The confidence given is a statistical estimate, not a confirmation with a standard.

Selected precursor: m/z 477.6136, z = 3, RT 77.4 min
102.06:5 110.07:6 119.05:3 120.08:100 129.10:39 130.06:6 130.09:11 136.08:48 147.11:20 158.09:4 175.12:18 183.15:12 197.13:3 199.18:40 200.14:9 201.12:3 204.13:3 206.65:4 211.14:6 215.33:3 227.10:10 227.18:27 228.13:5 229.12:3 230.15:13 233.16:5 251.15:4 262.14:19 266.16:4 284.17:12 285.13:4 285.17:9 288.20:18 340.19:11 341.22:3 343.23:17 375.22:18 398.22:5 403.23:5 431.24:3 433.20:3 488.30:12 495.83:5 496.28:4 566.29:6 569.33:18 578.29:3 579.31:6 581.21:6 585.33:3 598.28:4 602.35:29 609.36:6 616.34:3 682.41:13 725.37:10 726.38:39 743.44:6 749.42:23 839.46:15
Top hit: TKIPELFNLIDK (0.99)
Modified residues: none
Elemental formula: C67H111N15O19
Monoisotopic mass: 1429.8181 Da
Backbone bonds with an ion: 10 of 11
Order not shown by the fragments: T1-K2
Identified fragments: [(102.06, "immonium E"), (120.08, "immonium F"), (129.10, "y1-H2O+"), (130.09, "y1-NH3+"), (147.11, "y1+"), (183.15, "internal-IP-CO"), (199.18, "internal-LI-CO"), (200.14, "internal-NL-CO"), (201.12, "internal-ID-CO"), (211.14, "internal-IP"), (227.10, "internal-PE"), (227.18, "internal-LI"), (228.13, "internal-NL"), (229.12, "internal-ID"), (230.15, "b2+"), (262.14, "y2+"), (285.17, "b5++"), (340.19, "internal-IPE"), (341.22, "internal-NLI"), (343.23, "b3+"), (375.22, "y3+"), (488.30, "y4+"), (496.28, "y8++"), (569.33, "b5+"), (585.33, "y5-NH3+"), (602.35, "y5+"), (682.41, "b6+"), (749.42, "y6+")]

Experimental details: Biological source: Nasonia vitripennis. Peptides were produced with trypsin as the protease. Spectra from Q Exactive HF.